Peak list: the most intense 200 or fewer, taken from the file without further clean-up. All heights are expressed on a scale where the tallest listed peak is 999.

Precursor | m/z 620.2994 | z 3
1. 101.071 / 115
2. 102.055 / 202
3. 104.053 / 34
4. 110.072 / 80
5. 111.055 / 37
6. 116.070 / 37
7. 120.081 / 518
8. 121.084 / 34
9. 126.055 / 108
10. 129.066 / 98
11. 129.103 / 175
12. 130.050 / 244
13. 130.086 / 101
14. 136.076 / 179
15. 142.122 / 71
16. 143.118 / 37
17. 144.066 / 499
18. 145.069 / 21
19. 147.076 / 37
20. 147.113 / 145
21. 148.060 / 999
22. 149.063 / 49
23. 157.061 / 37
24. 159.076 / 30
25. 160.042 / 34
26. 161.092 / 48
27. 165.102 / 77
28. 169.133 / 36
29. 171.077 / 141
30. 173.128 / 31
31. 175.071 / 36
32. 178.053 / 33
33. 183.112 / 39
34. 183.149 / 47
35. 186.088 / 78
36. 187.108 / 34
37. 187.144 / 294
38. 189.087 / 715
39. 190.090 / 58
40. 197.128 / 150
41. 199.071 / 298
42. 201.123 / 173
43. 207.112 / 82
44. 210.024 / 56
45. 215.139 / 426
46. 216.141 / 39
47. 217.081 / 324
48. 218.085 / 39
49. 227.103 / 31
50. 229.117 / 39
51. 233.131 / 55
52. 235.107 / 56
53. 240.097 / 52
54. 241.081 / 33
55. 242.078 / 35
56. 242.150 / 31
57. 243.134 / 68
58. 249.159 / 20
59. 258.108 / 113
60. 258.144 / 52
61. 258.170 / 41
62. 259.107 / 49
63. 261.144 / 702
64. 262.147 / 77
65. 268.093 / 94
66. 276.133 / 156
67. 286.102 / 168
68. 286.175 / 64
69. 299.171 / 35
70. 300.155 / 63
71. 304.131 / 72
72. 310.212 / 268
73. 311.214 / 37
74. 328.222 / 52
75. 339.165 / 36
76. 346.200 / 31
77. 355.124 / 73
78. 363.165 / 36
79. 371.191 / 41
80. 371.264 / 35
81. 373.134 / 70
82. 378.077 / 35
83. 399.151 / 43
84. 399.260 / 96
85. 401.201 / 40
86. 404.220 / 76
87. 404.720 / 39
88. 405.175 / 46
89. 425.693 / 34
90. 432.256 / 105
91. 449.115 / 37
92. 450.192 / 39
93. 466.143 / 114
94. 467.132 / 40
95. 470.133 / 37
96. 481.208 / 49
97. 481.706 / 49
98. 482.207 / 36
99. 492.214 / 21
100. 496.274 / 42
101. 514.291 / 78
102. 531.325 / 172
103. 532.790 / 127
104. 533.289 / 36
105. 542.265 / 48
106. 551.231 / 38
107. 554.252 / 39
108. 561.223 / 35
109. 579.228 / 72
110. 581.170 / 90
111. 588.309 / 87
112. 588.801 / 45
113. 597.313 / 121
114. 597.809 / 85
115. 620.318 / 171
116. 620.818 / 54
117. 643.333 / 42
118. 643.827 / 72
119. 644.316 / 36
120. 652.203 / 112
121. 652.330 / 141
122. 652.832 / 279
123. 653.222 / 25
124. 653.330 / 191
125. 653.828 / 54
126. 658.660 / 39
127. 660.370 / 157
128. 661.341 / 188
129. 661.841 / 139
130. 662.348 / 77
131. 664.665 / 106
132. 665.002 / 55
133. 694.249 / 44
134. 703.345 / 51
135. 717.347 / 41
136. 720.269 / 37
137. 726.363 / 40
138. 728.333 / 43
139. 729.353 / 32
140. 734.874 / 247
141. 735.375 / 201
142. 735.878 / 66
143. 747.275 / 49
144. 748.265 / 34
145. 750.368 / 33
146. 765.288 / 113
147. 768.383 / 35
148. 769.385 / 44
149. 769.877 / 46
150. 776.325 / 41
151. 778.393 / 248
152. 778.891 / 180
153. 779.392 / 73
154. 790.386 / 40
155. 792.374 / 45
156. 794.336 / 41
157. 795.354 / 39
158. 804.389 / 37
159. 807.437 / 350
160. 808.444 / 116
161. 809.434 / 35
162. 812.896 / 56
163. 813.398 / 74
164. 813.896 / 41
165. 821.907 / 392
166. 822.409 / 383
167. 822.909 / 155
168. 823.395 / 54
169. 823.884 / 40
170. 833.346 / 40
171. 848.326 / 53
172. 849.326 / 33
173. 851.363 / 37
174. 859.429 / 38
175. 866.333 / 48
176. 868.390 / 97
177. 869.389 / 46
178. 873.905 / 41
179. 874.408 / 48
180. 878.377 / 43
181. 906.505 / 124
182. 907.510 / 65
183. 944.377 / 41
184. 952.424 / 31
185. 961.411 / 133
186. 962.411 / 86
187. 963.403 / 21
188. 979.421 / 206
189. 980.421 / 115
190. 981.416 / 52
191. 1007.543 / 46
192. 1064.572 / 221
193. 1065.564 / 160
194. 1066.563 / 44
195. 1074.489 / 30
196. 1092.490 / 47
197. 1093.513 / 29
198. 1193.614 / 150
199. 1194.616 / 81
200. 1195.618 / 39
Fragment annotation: 147.113: y_1 +K | 432.256: y_3 +RE | 531.325: y_4 +V | 660.370: y_5 +E | 807.437: y_6 +F | 404.220: y_6(2+) | 906.505: y_7 +V | 1007.543: y_8 +T | 1064.572: y_9 +G | 532.790: y_9(2+) | 1193.614: y_10 +E | 597.313: y_10(2+) | 661.341: y_11(2+) +Q | 734.874: y_12(2+) +F | 778.393: y_13(2+) +S | 821.907: y_14(2+) +S | 217.081: b_2 +DT | 792.374: b_14(2+) | 129.103: y_1-18 | 130.086: y_1-17 | 258.144: y_2-18 | 588.309: y_10-18(2+) | 588.801: y_10-17(2+) | 652.330: y_11-18(2+) | 652.832: y_11-17(2+) | 726.363: y_12-17(2+) | 769.385: y_13-18(2+) | 769.877: y_13-17(2+) | 812.896: y_14-18(2+) | 813.398: y_14-17(2+) | 199.071: b_2-18 | 286.102: b_3-18 | 373.134: b_4-18 | 189.087: a_2 | 147.076: internal SS-28 | 157.061: internal SS-18 | 159.076: internal GT | 173.128: internal TV-28 | 175.071: internal SS | 183.112: internal TV-18 | 201.123: internal TV | 207.112: internal SF-28 | 229.117: internal EV | 235.107: internal SF | 240.097: internal QE-18 | 258.108: internal QE | 276.133: internal FQ | 363.165: internal SFQ | 405.175: internal FQE | 101.071: immonium Q | 102.055: immonium E | 120.081: immonium F | 121.084: immonium F+i | 190.090: a_2+i | 218.085: b_2+i | 404.720: y_6(2+)+i | 533.289: y_9(2+)+i | 597.809: y_10(2+)+i | 653.330: y_11-17(2+)+i | 653.828: y_11-17(2+)+2i | 661.841: y_11(2+)+i | 662.348: y_11(2+)+2i | 735.375: y_12(2+)+i | 735.878: y_12(2+)+2i | 778.891: y_13(2+)+i | 779.392: y_13(2+)+2i | 808.444: y_6+i | 813.896: y_14-17(2+)+i | 822.409: y_14(2+)+i | 822.909: y_14(2+)+2i | 907.510: y_7+i | 1194.616: y_10+i | 1195.618: y_10+2i
Peptide: DTSSFQEGTVFEVREK (confident, 99%)
Modifications: none; Calculated monoisotopic mass: 1857.8745 Da; Intensity explained: 48%; Bond coverage: 14 of 15; Protein: SH3 and PX domain-containing protein 2B (SH3PXD2B, A1X283); Residues: 866-881; Measured neutral mass: 1857.876 Da

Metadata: The analysed material came from Homo sapiens. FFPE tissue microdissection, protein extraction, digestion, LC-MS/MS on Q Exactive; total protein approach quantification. Experimental condition: material: colorectal tissue, microdissected cells (FFPE); clinical group: adenoma. Digestion enzyme: trypsin. The fragmentation method was HCD.